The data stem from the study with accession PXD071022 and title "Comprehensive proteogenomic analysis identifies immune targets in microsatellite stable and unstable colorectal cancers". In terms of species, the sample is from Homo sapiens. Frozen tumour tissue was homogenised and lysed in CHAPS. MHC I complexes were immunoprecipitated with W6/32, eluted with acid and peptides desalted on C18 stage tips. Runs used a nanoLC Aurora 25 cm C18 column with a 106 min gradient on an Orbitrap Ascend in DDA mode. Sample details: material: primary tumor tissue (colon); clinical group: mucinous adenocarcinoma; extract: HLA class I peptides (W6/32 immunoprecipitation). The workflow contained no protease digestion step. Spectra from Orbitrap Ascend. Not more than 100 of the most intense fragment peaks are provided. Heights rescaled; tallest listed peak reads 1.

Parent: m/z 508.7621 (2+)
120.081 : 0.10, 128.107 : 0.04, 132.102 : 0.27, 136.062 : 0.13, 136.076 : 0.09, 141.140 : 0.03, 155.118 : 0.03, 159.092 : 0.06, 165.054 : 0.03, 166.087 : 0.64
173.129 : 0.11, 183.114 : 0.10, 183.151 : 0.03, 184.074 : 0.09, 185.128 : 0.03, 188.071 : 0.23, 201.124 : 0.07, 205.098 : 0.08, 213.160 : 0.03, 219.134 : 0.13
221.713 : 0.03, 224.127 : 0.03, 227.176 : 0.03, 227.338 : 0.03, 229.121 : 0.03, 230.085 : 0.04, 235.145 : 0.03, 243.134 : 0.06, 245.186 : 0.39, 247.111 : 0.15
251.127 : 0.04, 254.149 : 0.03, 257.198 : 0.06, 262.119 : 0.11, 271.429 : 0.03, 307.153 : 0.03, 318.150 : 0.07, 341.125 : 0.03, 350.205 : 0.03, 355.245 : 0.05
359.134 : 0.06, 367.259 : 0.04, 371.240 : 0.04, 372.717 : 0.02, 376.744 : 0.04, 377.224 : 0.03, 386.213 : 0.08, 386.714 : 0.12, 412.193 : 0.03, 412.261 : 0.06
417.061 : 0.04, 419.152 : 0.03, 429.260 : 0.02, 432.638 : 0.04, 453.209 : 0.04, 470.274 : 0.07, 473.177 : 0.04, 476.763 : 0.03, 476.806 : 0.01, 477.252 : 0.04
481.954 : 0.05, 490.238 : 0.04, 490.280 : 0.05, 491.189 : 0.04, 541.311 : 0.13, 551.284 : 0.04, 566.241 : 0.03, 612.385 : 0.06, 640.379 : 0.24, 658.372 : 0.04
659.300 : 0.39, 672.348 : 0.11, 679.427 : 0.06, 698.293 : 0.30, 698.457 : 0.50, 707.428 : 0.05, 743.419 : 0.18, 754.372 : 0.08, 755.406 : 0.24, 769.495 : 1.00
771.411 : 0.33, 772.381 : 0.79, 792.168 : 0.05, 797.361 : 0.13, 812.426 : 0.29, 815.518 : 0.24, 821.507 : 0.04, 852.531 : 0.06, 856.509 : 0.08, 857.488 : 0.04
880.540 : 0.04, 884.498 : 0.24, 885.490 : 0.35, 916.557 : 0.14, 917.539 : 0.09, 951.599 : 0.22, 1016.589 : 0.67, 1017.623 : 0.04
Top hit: RVVDAVDGW
Assignment confidence: highly likely, 90%
Formula: C45H69N13O14; Precursor mass error: +0.9 ppm; Matched intensity: 12%; Bonds covered: 6 of 8; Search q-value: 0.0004; Protein match: Inactive glycosyltransferase 25 family member 3 (CERCAM, Q5T4B2); Order not fixed by the main ion series: R1-V3
Peak annotations: {"b_8": 812.43, "b_7": 755.41, "b_6": 640.38, "b_5": 541.31, "y_2": 262.12, "y_1": 205.10, "b_4": 470.27, "immonium W": 159.09, "y_3-H2O": 359.13, "a_6": 612.39, "b_3": 355.25}
Probable second peptide in the scan: VM[Oxidation]APRTVLL (2+, m/z 508.30): y_1 132.10, y_2 245.19, b_2 247.11, b_3 318.15, b_6 672.35, y_6 698.46, y_7 769.50, b_8 884.50